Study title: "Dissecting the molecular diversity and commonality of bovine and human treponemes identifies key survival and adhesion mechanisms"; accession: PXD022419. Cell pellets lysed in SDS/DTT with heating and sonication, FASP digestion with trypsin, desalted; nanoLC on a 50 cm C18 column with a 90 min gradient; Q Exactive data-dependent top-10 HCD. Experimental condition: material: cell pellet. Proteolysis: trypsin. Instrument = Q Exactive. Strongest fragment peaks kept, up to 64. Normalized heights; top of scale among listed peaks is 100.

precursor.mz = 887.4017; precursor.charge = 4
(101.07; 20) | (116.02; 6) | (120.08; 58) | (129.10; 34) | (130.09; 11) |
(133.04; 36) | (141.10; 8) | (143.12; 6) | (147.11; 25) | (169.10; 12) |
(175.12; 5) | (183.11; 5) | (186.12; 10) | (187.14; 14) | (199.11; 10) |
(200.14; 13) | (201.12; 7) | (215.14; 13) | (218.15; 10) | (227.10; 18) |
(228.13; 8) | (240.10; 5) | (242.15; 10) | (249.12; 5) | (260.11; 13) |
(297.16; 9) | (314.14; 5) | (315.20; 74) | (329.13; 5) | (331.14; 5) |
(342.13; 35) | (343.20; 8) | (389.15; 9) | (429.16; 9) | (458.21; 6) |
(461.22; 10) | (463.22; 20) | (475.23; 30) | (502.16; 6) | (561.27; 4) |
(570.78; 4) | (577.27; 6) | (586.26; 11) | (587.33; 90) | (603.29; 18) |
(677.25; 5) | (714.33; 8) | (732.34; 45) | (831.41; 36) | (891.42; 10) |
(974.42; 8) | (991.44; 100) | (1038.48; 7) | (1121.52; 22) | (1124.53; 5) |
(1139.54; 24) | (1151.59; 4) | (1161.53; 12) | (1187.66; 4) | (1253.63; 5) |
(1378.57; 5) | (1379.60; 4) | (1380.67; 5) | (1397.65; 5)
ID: GKEFDNSLFTIQVSPEDC[+57.0215]TGC[+57.0215]GIC[+57.0215]VEQC[+57.0215]PAK
How sure: firm, 99%
Modified residues: carbamidomethylation on C18, carbamidomethylation on C21, carbamidomethylation on C24 and carbamidomethylation on C28; Molecular formula: C148H232N40O53S4; Theoretical neutral mass: 3545.5571 Da; Mass error: +5.8 ppm; Bonds covered: 13 of 30; Protein: Pyruvate:ferredoxin (Flavodoxin) oxidoreductase (HMPREF9195_00206, A0AA87NRN2); Observed mass: 3545.578 Da; Order not fixed by the main ion series: G1-K2, E3-D5, N6-L8, I11-I23
Peaks accounted for:
  101.07 imm. Q
  120.08 imm. F
  129.10 y(1)-H2O
  130.09 y(1)-NH3
  133.04 imm. C(cam)
  147.11 y(1)
  169.10 b(2)-NH3
  186.12 b(2)
  187.14 internal TI-CO
  199.11 internal PE-CO
  200.14 y(2)-H2O
  201.12 y(2)-NH3
  215.14 internal TI
  218.15 y(2)
  227.10 internal PE
  228.13 internal QV
  242.15 internal IQ
  249.12 internal FT
  260.11 internal C[+57.0215]V
  297.16 b(3)-H2O
  314.14 internal SPE
  315.20 y(3)
  329.13 internal C[+57.0215]PA
  331.14 internal C[+57.0215]GI
  342.13 internal PED
  343.20 internal TIQ
  389.15 internal C[+57.0215]VE
  429.16 internal SPED
  458.21 y(4)-NH3
  475.23 y(4)
  502.16 internal PEDC[+57.0215]
  561.27 b(10)-H2O^2
  577.27 b(5)
  586.26 y(5)-NH3
  603.29 y(5)
  714.33 y(6)-H2O
  732.34 y(6)
  831.41 y(7)
  891.42 b(8)
  991.44 y(8)
  1038.48 b(9)
  1121.52 b(10)-H2O
  1139.54 b(10)